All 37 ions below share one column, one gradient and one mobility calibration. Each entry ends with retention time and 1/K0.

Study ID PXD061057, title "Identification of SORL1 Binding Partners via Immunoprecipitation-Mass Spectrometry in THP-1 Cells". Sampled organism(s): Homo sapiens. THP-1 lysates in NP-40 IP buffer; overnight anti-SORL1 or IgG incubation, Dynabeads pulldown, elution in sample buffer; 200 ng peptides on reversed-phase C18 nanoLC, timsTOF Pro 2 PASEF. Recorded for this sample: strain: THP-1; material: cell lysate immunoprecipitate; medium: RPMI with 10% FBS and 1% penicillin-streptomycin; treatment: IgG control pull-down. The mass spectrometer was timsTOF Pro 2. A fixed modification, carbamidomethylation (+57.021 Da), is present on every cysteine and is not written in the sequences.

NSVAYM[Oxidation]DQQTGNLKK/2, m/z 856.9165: 8.7 min, 1/K0 1.088
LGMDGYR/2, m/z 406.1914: 12.2 min, 1/K0 0.727
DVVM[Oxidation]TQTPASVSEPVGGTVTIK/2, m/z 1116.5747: 32.1 min, 1/K0 1.215
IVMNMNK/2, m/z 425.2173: 11.0 min, 1/K0 0.748
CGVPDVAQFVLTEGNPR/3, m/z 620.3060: 42.8 min, 1/K0 0.894
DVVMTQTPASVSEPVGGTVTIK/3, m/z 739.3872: 35.0 min, 1/K0 0.996
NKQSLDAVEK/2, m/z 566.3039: 6.7 min, 1/K0 0.865
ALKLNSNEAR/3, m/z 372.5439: 7.8 min, 1/K0 0.711
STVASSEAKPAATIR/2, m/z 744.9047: 9.5 min, 1/K0 1.041
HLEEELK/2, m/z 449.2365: 7.5 min, 1/K0 0.828
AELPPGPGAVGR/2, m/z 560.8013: 27.4 min, 1/K0 0.872
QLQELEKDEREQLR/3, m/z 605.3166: 13.7 min, 1/K0 0.844
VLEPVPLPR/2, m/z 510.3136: 41.0 min, 1/K0 0.818
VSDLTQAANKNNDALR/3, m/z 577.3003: 34.3 min, 1/K0 0.829
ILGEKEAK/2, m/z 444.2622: 35.8 min, 1/K0 0.814
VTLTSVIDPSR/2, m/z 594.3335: 37.5 min, 1/K0 0.897
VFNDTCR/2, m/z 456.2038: 7.2 min, 1/K0 0.775
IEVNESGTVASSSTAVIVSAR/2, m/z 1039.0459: 33.5 min, 1/K0 1.172
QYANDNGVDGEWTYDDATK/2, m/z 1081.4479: 27.9 min, 1/K0 1.151
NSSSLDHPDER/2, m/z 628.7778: 6.0 min, 1/K0 0.896
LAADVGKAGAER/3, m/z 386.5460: 7.8 min, 1/K0 0.762
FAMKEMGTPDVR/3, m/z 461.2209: 17.9 min, 1/K0 0.740
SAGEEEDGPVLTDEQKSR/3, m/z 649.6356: 10.7 min, 1/K0 0.832
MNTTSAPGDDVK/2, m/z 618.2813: 8.4 min, 1/K0 0.889
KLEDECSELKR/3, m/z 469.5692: 7.9 min, 1/K0 0.756
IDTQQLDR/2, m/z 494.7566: 10.0 min, 1/K0 0.808
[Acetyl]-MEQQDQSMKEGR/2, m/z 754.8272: 9.9 min, 1/K0 1.011
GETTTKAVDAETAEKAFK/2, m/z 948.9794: 13.9 min, 1/K0 1.220
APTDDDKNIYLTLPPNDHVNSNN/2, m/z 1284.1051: 38.3 min, 1/K0 1.287
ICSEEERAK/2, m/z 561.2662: 26.6 min, 1/K0 0.871
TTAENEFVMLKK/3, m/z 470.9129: 18.9 min, 1/K0 0.742
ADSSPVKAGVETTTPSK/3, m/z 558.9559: 9.8 min, 1/K0 0.794
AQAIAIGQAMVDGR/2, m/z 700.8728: 35.9 min, 1/K0 0.989
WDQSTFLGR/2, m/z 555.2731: 36.8 min, 1/K0 0.863
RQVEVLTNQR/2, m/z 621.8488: 8.8 min, 1/K0 0.906
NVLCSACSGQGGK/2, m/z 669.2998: 8.9 min, 1/K0 0.939
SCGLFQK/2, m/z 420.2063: 12.0 min, 1/K0 0.762